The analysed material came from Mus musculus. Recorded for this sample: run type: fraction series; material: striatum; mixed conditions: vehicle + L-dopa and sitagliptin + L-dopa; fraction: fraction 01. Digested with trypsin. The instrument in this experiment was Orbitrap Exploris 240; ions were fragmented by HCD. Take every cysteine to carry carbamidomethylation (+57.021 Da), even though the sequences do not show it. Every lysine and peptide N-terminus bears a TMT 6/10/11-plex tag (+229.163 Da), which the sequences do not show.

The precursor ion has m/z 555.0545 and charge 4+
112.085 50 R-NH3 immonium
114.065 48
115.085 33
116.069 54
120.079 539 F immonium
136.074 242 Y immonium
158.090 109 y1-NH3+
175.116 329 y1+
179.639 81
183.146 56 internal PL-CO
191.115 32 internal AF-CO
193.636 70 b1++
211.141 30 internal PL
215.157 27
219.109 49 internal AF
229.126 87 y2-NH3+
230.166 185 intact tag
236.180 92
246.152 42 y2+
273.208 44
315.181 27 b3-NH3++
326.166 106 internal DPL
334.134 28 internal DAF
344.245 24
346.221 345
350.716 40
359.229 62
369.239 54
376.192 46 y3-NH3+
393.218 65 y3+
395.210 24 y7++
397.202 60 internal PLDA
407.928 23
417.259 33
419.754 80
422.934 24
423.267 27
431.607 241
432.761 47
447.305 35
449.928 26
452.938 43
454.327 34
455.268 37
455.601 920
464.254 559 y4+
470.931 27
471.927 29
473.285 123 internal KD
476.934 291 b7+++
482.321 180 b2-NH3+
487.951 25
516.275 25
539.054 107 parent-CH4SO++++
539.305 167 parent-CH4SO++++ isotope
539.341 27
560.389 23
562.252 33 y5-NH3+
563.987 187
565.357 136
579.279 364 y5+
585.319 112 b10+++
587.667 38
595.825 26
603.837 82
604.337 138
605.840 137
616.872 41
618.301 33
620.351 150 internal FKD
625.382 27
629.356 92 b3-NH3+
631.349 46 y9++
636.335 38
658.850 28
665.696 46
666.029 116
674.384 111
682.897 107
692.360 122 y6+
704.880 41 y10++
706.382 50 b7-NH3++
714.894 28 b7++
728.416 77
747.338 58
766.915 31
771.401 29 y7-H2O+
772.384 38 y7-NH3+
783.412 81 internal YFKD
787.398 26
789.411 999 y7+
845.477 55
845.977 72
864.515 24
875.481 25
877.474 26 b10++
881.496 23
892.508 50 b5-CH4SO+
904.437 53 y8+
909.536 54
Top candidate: RLM(ox)YFKDPLDAFAR (prob. 0.99)
Modified residues: oxidation on M3; Theoretical neutral mass: 2216.2182 Da; Error: -13.2 ppm; Share of listed intensity explained: 58%; Backbone bonds with an ion: 11 of 13; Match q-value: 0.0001; Protein: ArfGAP with dual PH domains 1 (Adap1, E9PY16); Position in protein: 281-294; Observed mass: 2216.189 Da